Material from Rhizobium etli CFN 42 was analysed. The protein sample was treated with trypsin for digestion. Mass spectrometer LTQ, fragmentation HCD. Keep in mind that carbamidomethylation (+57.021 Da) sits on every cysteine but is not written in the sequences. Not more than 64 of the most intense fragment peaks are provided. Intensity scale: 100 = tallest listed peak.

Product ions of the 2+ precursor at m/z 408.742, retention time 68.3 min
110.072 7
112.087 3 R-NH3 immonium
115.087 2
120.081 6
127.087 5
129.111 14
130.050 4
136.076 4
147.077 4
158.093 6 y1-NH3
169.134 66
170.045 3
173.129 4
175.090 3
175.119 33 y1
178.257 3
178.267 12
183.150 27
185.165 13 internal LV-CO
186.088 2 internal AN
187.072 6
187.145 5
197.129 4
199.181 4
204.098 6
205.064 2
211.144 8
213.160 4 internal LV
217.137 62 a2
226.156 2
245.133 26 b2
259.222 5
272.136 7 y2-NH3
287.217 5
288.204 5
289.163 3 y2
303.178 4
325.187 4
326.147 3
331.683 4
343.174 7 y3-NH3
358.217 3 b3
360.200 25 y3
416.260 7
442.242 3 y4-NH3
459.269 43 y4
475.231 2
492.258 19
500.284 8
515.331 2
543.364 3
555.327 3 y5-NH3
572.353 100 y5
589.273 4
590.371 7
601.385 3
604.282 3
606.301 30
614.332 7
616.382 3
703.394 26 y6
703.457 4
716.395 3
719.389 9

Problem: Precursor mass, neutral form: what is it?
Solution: The calculation (m/z − 1.00728) × 2 returns 815.469 Da.

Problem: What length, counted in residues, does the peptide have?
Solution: It has 7 residues.

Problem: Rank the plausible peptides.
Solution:
- LMLVANR 99%